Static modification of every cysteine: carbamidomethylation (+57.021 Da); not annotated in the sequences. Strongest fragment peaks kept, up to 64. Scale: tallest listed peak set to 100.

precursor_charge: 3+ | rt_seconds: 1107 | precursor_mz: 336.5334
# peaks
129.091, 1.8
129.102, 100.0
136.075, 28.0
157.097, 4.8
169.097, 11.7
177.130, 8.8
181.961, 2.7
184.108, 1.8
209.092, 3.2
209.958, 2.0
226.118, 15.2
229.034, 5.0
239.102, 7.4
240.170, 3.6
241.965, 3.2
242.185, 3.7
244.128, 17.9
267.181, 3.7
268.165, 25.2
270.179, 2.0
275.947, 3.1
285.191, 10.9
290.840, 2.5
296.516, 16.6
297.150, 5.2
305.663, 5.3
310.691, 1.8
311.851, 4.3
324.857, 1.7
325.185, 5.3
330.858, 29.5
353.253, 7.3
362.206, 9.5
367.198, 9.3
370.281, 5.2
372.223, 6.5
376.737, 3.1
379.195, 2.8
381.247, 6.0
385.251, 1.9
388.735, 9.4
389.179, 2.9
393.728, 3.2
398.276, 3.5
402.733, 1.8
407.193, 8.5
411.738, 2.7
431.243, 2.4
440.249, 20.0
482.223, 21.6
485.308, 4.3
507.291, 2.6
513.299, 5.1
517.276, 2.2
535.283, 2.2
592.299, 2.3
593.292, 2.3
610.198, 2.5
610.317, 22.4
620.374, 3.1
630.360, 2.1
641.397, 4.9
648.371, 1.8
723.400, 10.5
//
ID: KGVIKDKYG - 99%
Mass error: -2.7 ppm
Matched intensity: 76%
Cleavages seen: 7 of 8
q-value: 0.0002
Precursor neutral mass: 1006.578 Da
Order not shown by the fragments: Y8-G9
Annotated peaks: 129.102 (int(GV-CO)), 136.075 (Y immonium), 157.097 (int(GV)), 169.097 (b2-NH3), 239.102 (y2), 242.185 (int(IK)), 244.128 (int(KD)), 267.181 (b3-H2O), 268.165 (b3-NH3), 270.179 (int(GVI)), 285.191 (b3), 297.150 (y5-NH3^2), 305.663 (y5^2), 330.858 (parent-NH3^3), 362.206 (y6^2), 367.198 (y3), 370.281 (a4), 372.223 (int(KDK)), 376.737 (b7-NH3^2), 381.247 (b4-NH3), 385.251 (b7^2), 398.276 (b4), 402.733 (y7-H2O^2), 407.193 (int(DKY)), 411.738 (y7^2), 431.243 (y8-H2O^2), 440.249 (y8^2), 482.223 (y4), 485.308 (int(IKDK)), 535.283 (int(KDKY)), 593.292 (y5-NH3), 610.317 (y5), 641.397 (b6), 723.400 (y6)

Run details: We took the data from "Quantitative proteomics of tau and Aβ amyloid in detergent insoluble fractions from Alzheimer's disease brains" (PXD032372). Organism(s): Homo sapiens. Protein cleavage by Lys-N. Note that the data were acquired on Orbitrap Eclipse with HCD fragmentation.